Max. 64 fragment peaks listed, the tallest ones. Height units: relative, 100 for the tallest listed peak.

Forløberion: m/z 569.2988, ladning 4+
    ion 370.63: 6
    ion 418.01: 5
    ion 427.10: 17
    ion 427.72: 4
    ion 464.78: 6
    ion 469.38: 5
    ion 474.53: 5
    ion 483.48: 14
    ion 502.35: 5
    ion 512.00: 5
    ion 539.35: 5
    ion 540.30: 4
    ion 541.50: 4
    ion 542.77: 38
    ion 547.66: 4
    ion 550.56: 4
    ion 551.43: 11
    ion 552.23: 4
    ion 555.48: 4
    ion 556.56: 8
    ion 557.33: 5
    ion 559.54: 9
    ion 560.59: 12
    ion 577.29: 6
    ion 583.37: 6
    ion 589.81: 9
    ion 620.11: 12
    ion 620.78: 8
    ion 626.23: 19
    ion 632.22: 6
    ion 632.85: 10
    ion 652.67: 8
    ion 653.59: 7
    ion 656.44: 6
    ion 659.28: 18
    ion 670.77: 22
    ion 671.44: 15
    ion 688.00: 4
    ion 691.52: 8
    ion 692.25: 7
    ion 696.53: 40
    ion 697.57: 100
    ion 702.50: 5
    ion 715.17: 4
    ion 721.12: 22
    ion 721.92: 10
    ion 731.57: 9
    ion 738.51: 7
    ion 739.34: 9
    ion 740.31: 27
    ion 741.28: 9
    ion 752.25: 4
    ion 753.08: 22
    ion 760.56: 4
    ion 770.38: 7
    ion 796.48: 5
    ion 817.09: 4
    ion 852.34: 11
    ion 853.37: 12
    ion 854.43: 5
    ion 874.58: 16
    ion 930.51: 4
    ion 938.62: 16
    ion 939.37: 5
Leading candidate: LADVQDQISFINKEEHLFK
Confidence: almost certain, 99%
Could also be: -
Mods: none
Monoisotopic mass: 2273.1692 Da
Backbone bonds with an ion: 9 of 18
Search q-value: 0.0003
Order taken from the database: L1-A2, S9-F10, I11-N12, K13-K19
Annotated peaks: y7 at 930.51; y11(2+) at 696.53; y12(2+) at 753.08; y13(2+) at 817.09; y14(2+) at 874.58; y15(2+) at 938.62; y15(3+) at 626.23; y16(3+) at 659.28; y17(3+) at 697.57; b7 at 770.38; b10(2+) at 559.54

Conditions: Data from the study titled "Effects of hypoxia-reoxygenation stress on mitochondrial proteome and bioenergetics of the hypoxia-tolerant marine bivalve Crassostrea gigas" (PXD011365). Origin (species): Magallana gigas. Digestion was done with trypsin. The fragment scans are low resolution (about ±0.5 m/z).